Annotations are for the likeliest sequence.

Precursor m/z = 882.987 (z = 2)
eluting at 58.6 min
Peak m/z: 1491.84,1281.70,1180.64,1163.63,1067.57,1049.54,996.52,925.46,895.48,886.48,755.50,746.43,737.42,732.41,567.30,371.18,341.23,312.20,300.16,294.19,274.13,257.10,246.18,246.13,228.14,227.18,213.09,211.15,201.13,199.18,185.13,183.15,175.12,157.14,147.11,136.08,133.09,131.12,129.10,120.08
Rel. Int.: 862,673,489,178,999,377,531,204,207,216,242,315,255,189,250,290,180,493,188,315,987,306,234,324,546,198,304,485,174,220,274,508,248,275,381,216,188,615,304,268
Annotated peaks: 147.11 (y1 +K), 246.18 (y2 +V), 732.41 (y6), 895.48 (y7 +Y), 996.52 (y8 +T), 1067.57 (y9 +A), 1180.64 (y10 +I), 1281.70 (y11 +T), 1491.84 (y13 +PL), 746.43 (y13++), 274.13 (b2 +IC(+57.02)), 371.18 (b3 +P), 129.10 (y1-H2O), 1163.63 (y10-NH3), 737.42 (y13-H2O++), 567.30 (b5-H2O), 246.13 (a2), 157.14 (internal-IA-CO), 183.15 (internal-PL-CO), 185.13 (internal-IA), 211.15 (internal-PL), 294.19 (internal-PLT-H2O), 312.20 (internal-PLT), 136.08 (imm(Y))
Rank 1: IC(+57.02)PLTIATYNSWVVK, near certain, 99%
Matched intensity: 69%
Backbone bonds with an ion: 10 of 14
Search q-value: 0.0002
From protein: bis(5'-nucleosyl)-tetraphosphatase (symmetrical) (yqeK, A0AAW9K8J5)
Precursor neutral mass: 1763.959 Da

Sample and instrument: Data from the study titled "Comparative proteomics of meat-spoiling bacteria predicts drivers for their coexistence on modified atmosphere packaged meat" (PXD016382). Conditions of this sample: material: bacterial cells; medium: meat simulation medium; time: exponential growth phase. Enzyme used for proteolysis: trypsin. Acquisition details: instrument Q Exactive HF-X, fragmentation HCD.